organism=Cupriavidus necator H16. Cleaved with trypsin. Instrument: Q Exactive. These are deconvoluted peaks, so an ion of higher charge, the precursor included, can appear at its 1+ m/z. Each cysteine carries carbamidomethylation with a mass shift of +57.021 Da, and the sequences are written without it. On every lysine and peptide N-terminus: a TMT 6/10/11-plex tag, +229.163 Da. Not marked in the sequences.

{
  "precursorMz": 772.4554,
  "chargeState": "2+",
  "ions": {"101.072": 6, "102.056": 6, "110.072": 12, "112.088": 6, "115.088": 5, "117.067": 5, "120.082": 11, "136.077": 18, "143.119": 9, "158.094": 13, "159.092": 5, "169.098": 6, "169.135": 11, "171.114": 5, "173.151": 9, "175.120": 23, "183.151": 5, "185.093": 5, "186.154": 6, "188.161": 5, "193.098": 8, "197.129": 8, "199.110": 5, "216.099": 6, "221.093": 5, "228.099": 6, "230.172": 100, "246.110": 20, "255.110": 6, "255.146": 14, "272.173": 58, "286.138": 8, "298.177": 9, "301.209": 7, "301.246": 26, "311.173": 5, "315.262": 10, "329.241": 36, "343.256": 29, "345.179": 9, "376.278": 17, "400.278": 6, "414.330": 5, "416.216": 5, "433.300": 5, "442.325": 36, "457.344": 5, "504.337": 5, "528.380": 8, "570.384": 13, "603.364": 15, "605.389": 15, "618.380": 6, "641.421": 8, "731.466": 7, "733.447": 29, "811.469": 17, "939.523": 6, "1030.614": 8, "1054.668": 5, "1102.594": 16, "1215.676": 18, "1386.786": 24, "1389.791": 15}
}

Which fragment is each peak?
101.072 Q immonium | 102.056 E immonium | 112.088 R-NH3 immonium | 136.077 Y immonium | 158.094 y1-NH3 | 169.135 internal PV-CO | 175.120 y1 | 197.129 internal PV | 230.172 whole tag | 255.146 y2-NH3 | 272.173 y2 | 298.177 internal PVT | 301.246 a1 | 329.241 b1 | 414.330 a2 | 442.325 b2 | 605.389 b3 | 733.447 b4 | 811.469 y7 | 939.523 y8 | 1030.614 b7 | 1102.594 y9 | 1215.676 y10

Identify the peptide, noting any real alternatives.
VIYQPVTIEPR
Match probability: 0.99
Runners-up: none in contention

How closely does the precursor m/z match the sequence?
Theoretical m/z 772.4559; mass error -0.7 ppm.

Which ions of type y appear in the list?
y1, y2, y7, y8, y9 and y10.

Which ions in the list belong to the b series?
b1, b2, b3, b4 and b7.